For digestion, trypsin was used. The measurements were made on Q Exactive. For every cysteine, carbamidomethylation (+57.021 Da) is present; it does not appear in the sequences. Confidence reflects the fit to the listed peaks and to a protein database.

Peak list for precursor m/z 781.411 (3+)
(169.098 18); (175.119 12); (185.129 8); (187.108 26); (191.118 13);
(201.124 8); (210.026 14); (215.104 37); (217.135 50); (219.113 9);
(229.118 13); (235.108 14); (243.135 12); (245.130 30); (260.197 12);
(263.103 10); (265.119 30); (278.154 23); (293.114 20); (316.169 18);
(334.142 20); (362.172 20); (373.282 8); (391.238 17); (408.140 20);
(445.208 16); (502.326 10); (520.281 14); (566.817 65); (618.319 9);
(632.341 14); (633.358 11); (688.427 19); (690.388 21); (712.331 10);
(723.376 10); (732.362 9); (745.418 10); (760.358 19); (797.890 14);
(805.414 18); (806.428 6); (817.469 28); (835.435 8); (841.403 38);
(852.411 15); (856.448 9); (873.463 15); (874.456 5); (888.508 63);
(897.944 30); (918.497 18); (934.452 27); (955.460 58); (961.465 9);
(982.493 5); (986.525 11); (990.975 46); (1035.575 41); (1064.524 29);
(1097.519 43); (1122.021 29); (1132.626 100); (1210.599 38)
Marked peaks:
m/z 260.197: y_2+ +IK
m/z 373.282: y_3+ +L
m/z 502.326: y_4+ +E
m/z 688.427: y_6+ +SV
m/z 817.469: y_7+ +E
m/z 888.508: y_8+ +A
m/z 1035.575: y_9+ +F
m/z 1132.626: y_10+ +P
m/z 566.817: y_10++
m/z 293.114: b_2+ +YE
m/z 408.140: b_3+ +D
m/z 805.414: b_7+
m/z 934.452: b_8+ +E
m/z 1097.519: b_9+ +Y
m/z 1210.599: b_10+ +L
m/z 265.119: a_2+
m/z 316.169: int PFA
m/z 445.208: int PFAE
m/z 520.281: int KVEY
Assignment: YEDLGKVEYLPFAESVELIK - secure
PTMs: none
Calculated monoisotopic mass: 2341.2093 Da
Bonds covered: 13 of 19
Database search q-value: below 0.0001